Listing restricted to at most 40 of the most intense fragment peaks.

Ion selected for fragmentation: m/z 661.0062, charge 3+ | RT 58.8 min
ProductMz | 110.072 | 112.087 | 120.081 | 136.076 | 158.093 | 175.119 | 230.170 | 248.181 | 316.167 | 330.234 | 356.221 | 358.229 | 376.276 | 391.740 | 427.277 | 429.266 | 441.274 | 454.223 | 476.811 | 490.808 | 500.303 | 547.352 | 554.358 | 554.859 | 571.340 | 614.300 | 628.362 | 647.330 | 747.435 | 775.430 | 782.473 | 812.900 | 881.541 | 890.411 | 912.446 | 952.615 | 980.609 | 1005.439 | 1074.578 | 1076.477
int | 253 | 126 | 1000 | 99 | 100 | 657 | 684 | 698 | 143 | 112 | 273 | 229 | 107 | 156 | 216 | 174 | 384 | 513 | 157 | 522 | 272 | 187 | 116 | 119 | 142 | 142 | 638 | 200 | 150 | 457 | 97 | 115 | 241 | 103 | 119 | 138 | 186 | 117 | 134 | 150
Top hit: [+229.1629]-QAAAGFLADFEANRDR (99%)
Mass error: -2.4 ppm | Share of listed intensity explained: 58% | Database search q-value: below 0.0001 | Observed mass: 1979.997 Da | Order taken from the database: L7-D9, F10-E11, A12-D15
Identified fragments: 112.09 [immonium R-NH3] | 120.08 [immonium F] | 158.09 [y1-NH3] | 175.12 [y1] | 230.17 [whole tag] | 316.17 [y5 2+] | 330.23 [a1] | 358.23 [b1] | 429.27 [b2] | 454.22 [y7 2+] | 500.30 [b3] | 571.34 [b4] | 614.30 [y5-NH3] | 628.36 [b5] | 747.44 [a6] | 775.43 [b6] | 890.41 [y7-NH3] | 1005.44 [y8-NH3] | 1074.58 [b9] | 1076.48 [y9-NH3]

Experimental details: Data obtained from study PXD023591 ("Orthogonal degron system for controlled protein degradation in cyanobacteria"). Taxonomy: Synechococcus elongatus PCC 7942 = FACHB-805. The sample: strain: PCC 7942; method: TMT labelling, nanoLC-MS/MS Q Exactive HF-X, HCD DDA; mixed conditions: uninduced, 2 h induced, 4 h induced degron system (3 replicates each). Protease: trypsin.